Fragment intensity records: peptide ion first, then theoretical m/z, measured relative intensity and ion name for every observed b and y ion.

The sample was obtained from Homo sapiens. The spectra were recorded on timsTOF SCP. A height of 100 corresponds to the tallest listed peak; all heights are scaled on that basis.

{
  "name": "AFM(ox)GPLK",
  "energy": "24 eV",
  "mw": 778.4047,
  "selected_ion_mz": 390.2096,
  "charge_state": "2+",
  "moz": [357.250,366.148,414.271,520.222,561.307,708.375],
  "intensity": [100,50,84,34,59,81],
  "ann": ["y3","b3","y4","b5","y5","y6"]
}

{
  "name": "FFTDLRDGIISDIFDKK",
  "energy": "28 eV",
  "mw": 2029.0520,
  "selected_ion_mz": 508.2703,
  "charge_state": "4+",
  "moz": [269.155,295.144,390.235,537.303,650.387,760.428,780.404,852.446,942.481,1065.536],
  "intensity": [100,54,81,97,50,93,73,61,99,92],
  "ann": ["y4²⁺","b2","y3","y4","y5","y13²⁺","b6","y7","b16²⁺","b9"]
}

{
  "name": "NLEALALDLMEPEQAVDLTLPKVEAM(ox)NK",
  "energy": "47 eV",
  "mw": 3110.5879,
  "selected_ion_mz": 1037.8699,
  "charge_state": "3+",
  "moz": [357.177,428.214,541.298,612.335,707.339,725.419,932.487,953.530,1014.520,1045.571,1136.582,1194.095,1250.637],
  "intensity": [74,72,48,86,100,31,61,53,44,24,55,25,61],
  "ann": ["b3","b4","b5","b6","y6","b7","y8","b9","y18²⁺","y9","y20²⁺","y21²⁺","y22²⁺"]
}

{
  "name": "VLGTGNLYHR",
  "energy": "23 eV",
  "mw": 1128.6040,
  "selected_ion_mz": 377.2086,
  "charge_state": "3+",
  "moz": [380.198,430.722,459.233,475.241,542.293,588.325,702.368,759.390,917.459],
  "intensity": [53,100,82,22,13,41,49,42,8],
  "ann": ["y6²⁺","y7²⁺","y8²⁺","y3","b6","y4","y5","y6","y8"]
}